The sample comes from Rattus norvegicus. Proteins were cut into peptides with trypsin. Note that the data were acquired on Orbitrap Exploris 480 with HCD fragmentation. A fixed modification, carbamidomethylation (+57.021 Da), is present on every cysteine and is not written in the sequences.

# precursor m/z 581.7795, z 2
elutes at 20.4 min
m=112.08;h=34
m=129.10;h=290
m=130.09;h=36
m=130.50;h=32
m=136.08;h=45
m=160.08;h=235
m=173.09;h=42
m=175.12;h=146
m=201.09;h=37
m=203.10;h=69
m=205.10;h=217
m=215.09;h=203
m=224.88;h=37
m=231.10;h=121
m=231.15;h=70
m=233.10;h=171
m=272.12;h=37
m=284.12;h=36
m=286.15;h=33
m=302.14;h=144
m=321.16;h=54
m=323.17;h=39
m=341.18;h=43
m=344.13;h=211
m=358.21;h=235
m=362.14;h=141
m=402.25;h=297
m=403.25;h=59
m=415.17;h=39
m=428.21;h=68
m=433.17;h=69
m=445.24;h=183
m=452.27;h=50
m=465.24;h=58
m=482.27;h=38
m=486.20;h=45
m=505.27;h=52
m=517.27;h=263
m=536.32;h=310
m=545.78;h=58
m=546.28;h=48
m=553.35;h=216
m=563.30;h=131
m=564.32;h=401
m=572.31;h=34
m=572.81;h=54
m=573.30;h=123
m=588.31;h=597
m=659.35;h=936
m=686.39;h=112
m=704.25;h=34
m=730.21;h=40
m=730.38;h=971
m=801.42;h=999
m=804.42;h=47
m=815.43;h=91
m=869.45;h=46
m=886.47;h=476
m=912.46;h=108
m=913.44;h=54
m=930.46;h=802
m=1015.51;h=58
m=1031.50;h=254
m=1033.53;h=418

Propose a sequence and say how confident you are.
MTEAAAADVQR
Confidence in the match: near certain, 99%
Close rivals: -

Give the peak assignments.
173.09 -> internal-EA-28 | 175.12 -> y1 | 201.09 -> internal-EA | 203.10 -> internal-TE-28 | 205.10 -> a2 | 215.09 -> b2-18 | 231.10 -> internal-TE | 233.10 -> b2 | 272.12 -> internal-EAA | 284.12 -> internal-TEA-18 | 286.15 -> y2-17 | 302.14 -> internal-TEA | 344.13 -> b3-18 | 362.14 -> b3 | 402.25 -> y3 | 415.17 -> b4-18 | 433.17 -> b4 | 486.20 -> b5-18 | 517.27 -> y4 | 588.31 -> y5 | 659.35 -> y6 | 730.38 -> y7 | 801.42 -> y8 | 912.46 -> y9-18 | 913.44 -> y9-17 | 930.46 -> y9 | 1031.50 -> y10

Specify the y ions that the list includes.
y1, y3, y4, y5, y6, y7, y8, y9 and y10.

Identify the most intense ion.
The ion observed at m/z 801.42 is y8. It represents the last 8 residues (AAAADVQR), charge 1+.

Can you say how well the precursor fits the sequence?
The expected m/z is 581.7797, making the error -0.3 ppm.